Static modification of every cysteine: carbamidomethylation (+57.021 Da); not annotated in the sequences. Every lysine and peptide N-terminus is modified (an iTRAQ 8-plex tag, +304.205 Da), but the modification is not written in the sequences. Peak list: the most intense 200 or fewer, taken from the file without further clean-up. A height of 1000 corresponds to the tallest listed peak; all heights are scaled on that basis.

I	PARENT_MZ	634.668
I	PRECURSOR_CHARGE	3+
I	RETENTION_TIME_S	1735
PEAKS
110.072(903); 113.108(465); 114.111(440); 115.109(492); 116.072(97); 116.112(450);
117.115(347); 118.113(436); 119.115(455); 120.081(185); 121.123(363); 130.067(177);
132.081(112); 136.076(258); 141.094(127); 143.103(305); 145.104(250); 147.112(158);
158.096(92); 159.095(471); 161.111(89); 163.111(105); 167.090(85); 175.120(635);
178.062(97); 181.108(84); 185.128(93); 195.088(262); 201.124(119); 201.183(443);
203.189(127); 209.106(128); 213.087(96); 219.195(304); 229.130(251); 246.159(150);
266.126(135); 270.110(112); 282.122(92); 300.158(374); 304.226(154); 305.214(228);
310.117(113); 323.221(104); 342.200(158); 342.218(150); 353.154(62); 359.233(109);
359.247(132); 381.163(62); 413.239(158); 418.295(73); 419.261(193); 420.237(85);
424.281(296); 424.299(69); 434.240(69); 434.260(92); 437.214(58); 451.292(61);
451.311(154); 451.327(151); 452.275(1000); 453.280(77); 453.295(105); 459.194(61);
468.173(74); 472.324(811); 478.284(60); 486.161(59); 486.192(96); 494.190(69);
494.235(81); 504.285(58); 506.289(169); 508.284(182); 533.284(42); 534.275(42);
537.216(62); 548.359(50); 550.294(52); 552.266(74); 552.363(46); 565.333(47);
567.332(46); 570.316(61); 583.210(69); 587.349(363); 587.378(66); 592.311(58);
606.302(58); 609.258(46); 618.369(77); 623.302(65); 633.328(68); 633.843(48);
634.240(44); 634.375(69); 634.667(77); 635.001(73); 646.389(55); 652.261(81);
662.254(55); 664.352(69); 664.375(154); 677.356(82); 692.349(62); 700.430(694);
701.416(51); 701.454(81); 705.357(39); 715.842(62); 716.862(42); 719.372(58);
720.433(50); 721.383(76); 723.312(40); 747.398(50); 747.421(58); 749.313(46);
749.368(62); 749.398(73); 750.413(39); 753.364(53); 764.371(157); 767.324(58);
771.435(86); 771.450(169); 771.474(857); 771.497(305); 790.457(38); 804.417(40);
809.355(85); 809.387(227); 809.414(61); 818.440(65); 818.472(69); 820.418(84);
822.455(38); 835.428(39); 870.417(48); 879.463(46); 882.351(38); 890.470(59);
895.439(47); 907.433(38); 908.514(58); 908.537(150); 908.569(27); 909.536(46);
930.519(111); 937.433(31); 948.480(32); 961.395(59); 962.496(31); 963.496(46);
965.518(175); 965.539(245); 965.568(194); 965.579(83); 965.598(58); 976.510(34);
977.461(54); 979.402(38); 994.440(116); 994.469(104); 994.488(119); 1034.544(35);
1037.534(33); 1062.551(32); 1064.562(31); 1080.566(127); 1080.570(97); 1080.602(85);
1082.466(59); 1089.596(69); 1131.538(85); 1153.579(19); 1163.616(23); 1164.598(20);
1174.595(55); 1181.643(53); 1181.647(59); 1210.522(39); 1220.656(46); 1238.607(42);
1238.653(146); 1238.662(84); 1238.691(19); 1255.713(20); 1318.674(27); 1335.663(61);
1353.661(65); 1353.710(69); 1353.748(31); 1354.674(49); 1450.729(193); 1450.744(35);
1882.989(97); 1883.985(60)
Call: FPN(+0.98)GTN(+0.98)GHALDILAR, probability 98%
Molecular formula: C77[13C]7H132N23[15N]O26; Monoisotopic mass: 1900.9950 Da; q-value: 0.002; Protein's organism: Arachis hypogaea; Observed mass: 1900.982 Da; Residues whose order the peaks leave open: none
Fragment matches: 110.072 H immonium, 113.108 tag reporter, 114.111 tag reporter, 115.109 tag reporter, 116.112 tag reporter, 117.115 tag reporter, 118.113 tag reporter, 119.115 tag reporter, 121.123 tag reporter, 175.120 y1, 181.108 internal-HA-CO, 185.128 internal-AL, 195.088 internal-GH, 209.106 internal-HA, 213.087 internal-PN(+0.98), 229.130 y2-NH3, 246.159 y2, 266.126 internal-GHA, 270.110 internal-PN(+0.98)G, 300.158 internal-ALD, 305.214 intact tag, 310.117 internal-N(+0.98)GH, 342.200 internal-LDI, 342.218 y3-NH3, 359.247 y3, 413.239 internal-ALDI, 424.281 a1, 437.214 internal-HALD, 452.275 b1, 453.280 b1 iso1, 472.324 y4, 570.316 y5-NH3, 587.349 y5, 664.352 b3, 677.356 y13^2, 700.430 y6, 715.842 b11^2, 716.862 y14-H2O^2, 721.383 b4, 771.474 y7, 804.417 b5-H2O, 820.418 b13-NH3^2, 908.537 y8, 909.536 y8 iso1, 965.539 y9, 977.461 b7-NH3, 994.488 b7, 1062.551 y10-H2O, 1080.570 y10, 1131.538 b8, 1163.616 y11-H2O, 1164.598 y11-NH3, 1181.643 y11, 1220.656 y12-H2O, 1238.653 y12, 1335.663 y13-H2O, 1353.661 y13, 1354.674 y13 iso1, 1450.729 y14

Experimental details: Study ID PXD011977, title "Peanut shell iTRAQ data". Source species: Arachis hypogaea. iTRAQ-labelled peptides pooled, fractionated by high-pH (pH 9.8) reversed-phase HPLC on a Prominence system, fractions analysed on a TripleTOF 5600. Experimental condition: run type: fraction series; material: shell; extract: high-pH reversed-phase peptide fraction; itraq channels: mixed treatment conditions. Cleavage enzyme: trypsin. The instrument in this experiment was TripleTOF 5600.